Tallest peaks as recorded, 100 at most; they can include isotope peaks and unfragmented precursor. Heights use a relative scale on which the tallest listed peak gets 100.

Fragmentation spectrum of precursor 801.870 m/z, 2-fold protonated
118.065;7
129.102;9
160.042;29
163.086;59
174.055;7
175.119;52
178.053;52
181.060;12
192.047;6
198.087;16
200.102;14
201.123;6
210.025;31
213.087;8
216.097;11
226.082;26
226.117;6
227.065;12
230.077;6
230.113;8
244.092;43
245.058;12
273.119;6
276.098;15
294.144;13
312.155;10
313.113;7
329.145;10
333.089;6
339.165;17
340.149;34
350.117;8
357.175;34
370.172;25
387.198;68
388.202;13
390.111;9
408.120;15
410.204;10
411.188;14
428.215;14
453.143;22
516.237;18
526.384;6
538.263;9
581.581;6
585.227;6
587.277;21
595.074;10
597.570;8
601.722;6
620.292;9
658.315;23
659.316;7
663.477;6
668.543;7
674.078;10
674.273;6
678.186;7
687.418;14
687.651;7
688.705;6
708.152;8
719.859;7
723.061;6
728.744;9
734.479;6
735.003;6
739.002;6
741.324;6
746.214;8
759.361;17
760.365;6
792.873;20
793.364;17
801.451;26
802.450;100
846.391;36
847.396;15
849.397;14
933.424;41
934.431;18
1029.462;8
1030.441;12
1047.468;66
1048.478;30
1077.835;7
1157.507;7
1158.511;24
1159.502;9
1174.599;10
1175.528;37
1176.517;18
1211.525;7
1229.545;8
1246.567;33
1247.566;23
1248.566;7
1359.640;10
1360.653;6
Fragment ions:
175.119 y1
387.198 y3
516.237 y4
587.277 y5
658.315 y6
759.361 y7
846.391 y8
933.424 y9
1047.468 y10
1175.528 y11
1246.567 y12
1359.640 y13
244.092 b2
357.175 b3
428.215 b4
273.119 y2-17
370.172 y3-17
1029.462 y10-18
1030.441 y10-17
1157.507 y11-18
1158.511 y11-17
1229.545 y12-17
226.082 b2-18
227.065 b2-17
339.165 b3-18
340.149 b3-17
410.204 b4-18
411.188 b4-17
538.263 b5-18
216.097 a2
792.873 prec-18(2+)
793.364 prec-17(2+)
200.102 AQ internal
213.087 PD internal
388.202 y3 iso1
659.316 y6 iso1
760.365 y7 iso1
847.396 y8 iso1
934.431 y9 iso1
1048.478 y10 iso1
1247.566 y12 iso1
1248.566 y12 iso2
1360.653 y13 iso1
Ranked matches:
1. QDLAQNSSTAAEPDR	secure, 99%
Modifications: none; Calculated monoisotopic mass: 1601.7281 Da; Explained intensity: 55%; Cleavages seen: 12 of 14; From protein: Pyruvate dehydrogenase E1 component (aceE, A0R0B0); Species: Mycolicibacterium smegmatis; Order not shown by the fragments: Q1-D2, P13-D14

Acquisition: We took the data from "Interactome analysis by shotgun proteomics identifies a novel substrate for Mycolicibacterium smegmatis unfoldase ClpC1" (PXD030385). Derived from Mycolicibacterium smegmatis MC2 155. Conditions of this sample: strain: MC2155; treatment: anti-FLAG co-immunoprecipitation. The digestion used trypsin. Spectrometer: Q Exactive.